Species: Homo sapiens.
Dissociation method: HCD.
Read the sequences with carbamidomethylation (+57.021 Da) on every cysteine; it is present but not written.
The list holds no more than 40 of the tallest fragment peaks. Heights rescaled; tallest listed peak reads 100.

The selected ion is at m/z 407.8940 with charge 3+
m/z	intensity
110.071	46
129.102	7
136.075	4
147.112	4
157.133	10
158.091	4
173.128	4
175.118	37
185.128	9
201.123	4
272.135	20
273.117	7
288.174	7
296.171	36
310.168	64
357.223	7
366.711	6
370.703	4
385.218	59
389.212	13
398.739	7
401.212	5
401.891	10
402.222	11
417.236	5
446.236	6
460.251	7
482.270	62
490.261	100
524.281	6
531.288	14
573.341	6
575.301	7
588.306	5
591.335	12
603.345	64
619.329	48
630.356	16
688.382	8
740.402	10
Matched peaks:
m/z 110.071: immonium H
m/z 158.091: y(1)-NH3
m/z 173.128: internal-TV-CO
m/z 175.118: y(1)
m/z 201.123: internal-TV
m/z 272.135: b(2)
m/z 273.117: y(2)-NH3
m/z 310.168: b(5)++
m/z 357.223: a(3)
m/z 366.711: b(6)++
m/z 370.703: y(6)++
m/z 385.218: b(3)
m/z 389.212: y(3)
m/z 401.891: p-H2O+++
m/z 402.222: p-NH3+++
m/z 417.236: b(7)++
m/z 482.270: b(4)
m/z 490.261: y(4)
m/z 524.281: b(9)++
m/z 591.335: a(5)
m/z 603.345: y(5)
m/z 619.329: b(5)
m/z 740.402: y(6)
Putative IDs:
  RDLPHITVDR [99%]
Modified residues: none; Calculated monoisotopic mass: 1220.6626 Da; Precursor mass error: -2.0 ppm; Intensity explained: 79%; Bonds covered: 7 of 9; Protein: Matrilysin (MMP7, P09237); Observed mass: 1220.660 Da; Stretches of unproven order: R1-D2, V8-D9